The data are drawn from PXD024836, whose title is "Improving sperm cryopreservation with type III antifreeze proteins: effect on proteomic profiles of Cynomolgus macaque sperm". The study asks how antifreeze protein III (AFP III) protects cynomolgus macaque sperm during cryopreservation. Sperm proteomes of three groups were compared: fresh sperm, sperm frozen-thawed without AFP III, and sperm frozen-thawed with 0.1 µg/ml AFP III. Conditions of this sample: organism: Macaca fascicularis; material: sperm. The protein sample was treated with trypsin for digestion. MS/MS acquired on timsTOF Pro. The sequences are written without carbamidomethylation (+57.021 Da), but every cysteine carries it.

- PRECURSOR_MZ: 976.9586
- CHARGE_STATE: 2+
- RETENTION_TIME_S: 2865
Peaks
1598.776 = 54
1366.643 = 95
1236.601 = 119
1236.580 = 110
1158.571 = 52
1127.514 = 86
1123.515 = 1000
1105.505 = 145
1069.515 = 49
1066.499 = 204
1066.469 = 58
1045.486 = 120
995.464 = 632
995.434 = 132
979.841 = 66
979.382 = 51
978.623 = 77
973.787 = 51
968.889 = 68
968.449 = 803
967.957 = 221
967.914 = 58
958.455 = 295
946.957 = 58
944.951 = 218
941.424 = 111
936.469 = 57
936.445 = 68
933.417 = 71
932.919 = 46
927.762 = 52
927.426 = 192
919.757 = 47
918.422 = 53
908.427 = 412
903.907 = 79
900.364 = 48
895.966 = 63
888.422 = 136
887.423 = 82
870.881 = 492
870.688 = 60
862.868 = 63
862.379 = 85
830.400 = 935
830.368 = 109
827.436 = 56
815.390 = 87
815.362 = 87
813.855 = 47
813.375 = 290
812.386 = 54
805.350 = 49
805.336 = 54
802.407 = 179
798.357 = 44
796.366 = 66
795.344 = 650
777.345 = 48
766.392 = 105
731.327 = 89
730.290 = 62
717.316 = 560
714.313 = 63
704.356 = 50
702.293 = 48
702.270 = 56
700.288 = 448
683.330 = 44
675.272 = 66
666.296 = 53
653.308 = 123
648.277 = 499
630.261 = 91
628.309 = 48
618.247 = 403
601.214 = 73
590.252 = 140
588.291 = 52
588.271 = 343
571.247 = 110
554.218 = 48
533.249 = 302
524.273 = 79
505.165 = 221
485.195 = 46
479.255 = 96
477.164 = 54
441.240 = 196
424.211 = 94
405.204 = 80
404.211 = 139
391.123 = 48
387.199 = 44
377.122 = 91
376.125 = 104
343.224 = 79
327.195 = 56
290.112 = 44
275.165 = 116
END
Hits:
1. VLNNM[Oxidation]EIGASLFDEEGAK	almost certain, 99%
Molecular formula: C83H133N21O31S | Monoisotopic mass: 1951.9197 Da | Residues the ladder does not order: G16-K18
Interpreted peaks: 275.17: y3; 327.20: b3; 376.13: int(NNM[Oxidation]); 391.12: int(NM[Oxidation]E); 404.21: y4; 424.21: b4-NH3; 441.24: b4; 505.17: int(NNM[Oxidation]E); 533.25: y5; 571.25: b5-NH3; 588.27: b5; 630.26: y6-H2O; 648.28: y6; 683.33: y13^2; 700.29: b6-NH3; 717.32: b6; 777.35: y7-H2O; 795.34: y7; 802.41: a7; 805.35: y15-NH3^2; 812.39: b7-H2O; 813.38: b7-NH3; 813.86: y15^2; 830.40: b7; 862.38: y16-NH3^2; 870.88: y16^2; 887.42: b8; 908.43: y8; 918.42: y17-H2O^2; 927.43: y17^2; 941.42: b9-NH3; 958.46: b9; 967.96: p-H2O^2; 968.45: p-NH3^2; 995.46: y9; 1045.49: b10; 1066.50: y10; 1105.51: y11-H2O; 1123.52: y11; 1158.57: b11; 1236.60: y12